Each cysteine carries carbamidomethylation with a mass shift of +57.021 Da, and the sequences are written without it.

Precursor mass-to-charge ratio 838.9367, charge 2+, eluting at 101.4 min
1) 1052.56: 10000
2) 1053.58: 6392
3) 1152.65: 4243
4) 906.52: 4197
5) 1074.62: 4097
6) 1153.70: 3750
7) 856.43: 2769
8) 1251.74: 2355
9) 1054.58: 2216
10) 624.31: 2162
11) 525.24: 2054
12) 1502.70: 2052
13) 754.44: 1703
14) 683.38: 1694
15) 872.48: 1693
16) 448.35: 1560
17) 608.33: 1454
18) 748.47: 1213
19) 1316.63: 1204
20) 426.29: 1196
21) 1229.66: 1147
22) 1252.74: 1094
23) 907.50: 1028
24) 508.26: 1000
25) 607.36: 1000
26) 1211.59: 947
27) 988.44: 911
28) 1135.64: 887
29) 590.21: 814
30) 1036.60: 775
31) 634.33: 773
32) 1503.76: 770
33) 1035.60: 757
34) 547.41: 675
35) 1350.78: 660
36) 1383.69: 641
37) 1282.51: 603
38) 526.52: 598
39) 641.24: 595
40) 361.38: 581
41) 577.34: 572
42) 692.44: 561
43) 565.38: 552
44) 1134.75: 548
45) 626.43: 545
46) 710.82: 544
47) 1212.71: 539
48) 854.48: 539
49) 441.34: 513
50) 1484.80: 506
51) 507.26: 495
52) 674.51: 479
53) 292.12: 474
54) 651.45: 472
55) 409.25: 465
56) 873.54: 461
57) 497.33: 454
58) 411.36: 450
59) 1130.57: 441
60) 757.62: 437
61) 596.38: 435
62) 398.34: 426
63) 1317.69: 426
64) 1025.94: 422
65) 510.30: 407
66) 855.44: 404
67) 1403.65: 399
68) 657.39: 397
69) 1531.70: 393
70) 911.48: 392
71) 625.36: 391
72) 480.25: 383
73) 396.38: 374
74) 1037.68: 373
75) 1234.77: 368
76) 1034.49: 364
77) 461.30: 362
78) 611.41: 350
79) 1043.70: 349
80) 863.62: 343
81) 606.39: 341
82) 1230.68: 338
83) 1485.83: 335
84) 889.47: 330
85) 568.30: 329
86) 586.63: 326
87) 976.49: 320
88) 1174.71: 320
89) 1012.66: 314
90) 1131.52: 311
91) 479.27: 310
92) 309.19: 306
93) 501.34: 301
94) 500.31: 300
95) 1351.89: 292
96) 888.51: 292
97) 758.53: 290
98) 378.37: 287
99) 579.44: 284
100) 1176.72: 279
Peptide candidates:
#1 NPDVVVFTGNSVSSVR: 99%
Elemental formula: C72H117N21O25
Theoretical neutral mass: 1675.8529 Da
Share of listed intensity explained: 60%
Bonds covered: 13 of 15
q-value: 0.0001
Source protein: PhoD-like phosphatase metallophosphatase domain-containing protein (Bd2384, Q6MKK4)
Protein's organism: Bdellovibrio bacteriovorus
Precursor neutral mass: 1675.859 Da
Peak annotations: 309.19 is b3-H2O; 361.38 is y3; 398.34 is a4; 409.25 is b4-NH3; 426.29 is b4; 448.35 is y4; 497.33 is a5; 507.26 is b5-H2O; 508.26 is b5-NH3; 525.24 is b5; 547.41 is y5; 596.38 is a6; 606.39 is b6-H2O; 607.36 is b6-NH3; 624.31 is b6; 625.36 is b6 13C; 634.33 is y6; 748.47 is y7; 754.44 is b7-NH3; 854.48 is b8-H2O; 872.48 is b8; 873.54 is b8 13C; 888.51 is y9-H2O; 889.47 is y9-NH3; 906.52 is y9; 907.50 is y9 13C; 911.48 is b9-H2O; 1035.60 is y10-H2O; 1036.60 is y10-NH3; 1037.68 is y10-NH3 13C; 1043.70 is b10; 1053.58 is y10; 1054.58 is y10 13C; 1130.57 is b11; 1131.52 is b11 13C; 1135.64 is y11-NH3; 1152.65 is y11; 1153.70 is y11 13C; 1211.59 is b12-H2O; 1229.66 is b12; 1230.68 is b12 13C; 1234.77 is y12-NH3; 1251.74 is y12; 1252.74 is y12 13C; 1316.63 is b13; 1317.69 is b13 13C; 1350.78 is y13; 1351.89 is y13 13C; 1403.65 is b14; 1484.80 is b15-H2O; 1502.70 is b15; 1503.76 is b15 13C

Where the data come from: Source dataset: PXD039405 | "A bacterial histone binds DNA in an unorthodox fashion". Sample details: organism: Bdellovibrio bacteriovorus; material: cells; extract: sucrose gradient top fraction (soluble cytosolic proteins); method: LTQ Orbitrap Velos, CID, 120 min stepped gradient. The protease here was trypsin. MS/MS fragmentation: CID. Fragment m/z values are accurate only to about 0.5.